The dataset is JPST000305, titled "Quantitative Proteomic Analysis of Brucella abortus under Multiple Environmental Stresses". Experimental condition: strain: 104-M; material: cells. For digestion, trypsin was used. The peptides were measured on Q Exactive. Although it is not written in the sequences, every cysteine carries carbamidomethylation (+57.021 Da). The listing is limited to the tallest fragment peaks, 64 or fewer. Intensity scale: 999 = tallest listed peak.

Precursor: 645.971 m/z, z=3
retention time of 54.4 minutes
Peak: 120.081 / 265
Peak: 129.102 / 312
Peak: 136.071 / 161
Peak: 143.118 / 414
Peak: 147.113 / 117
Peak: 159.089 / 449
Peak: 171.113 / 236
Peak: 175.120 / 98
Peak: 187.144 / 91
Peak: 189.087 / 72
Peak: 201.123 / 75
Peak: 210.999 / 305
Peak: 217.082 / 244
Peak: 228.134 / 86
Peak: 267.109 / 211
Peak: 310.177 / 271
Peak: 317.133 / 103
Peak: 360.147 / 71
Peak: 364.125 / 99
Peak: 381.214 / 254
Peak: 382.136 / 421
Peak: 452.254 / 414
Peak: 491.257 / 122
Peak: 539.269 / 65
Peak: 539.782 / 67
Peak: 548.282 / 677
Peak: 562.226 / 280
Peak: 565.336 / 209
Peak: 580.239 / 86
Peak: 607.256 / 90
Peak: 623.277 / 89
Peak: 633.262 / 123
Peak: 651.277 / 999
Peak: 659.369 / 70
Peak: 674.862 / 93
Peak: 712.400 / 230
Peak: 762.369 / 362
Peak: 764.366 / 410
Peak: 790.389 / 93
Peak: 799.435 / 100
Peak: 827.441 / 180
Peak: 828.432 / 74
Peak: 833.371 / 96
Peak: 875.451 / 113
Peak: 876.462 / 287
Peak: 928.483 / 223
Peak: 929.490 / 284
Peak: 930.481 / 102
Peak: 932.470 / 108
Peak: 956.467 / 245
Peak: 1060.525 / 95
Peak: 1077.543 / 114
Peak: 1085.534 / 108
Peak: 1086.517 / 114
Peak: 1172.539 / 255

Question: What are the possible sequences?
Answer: HEDPTAISEEDFIAAYK
How sure: 99%
Next best: nothing close

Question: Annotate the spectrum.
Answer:
m/z 120.081: imm. F
m/z 129.102: y1-H2O
m/z 147.113: y1
m/z 189.087: int SE-CO
m/z 201.123: int IS
m/z 217.082: int SE
m/z 267.109: b2
m/z 310.177: y2
m/z 317.133: b6-H2O 2+
m/z 364.125: b3-H2O
m/z 381.214: y3
m/z 382.136: b3
m/z 452.254: y4
m/z 562.226: b5-H2O
m/z 565.336: y5
m/z 580.239: b5
m/z 623.277: a6
m/z 633.262: b6-H2O
m/z 651.277: b6
m/z 712.400: y6
m/z 764.366: b7
m/z 827.441: y7
m/z 833.371: b8-H2O
m/z 956.467: y8
m/z 1085.534: y9
m/z 1172.539: y10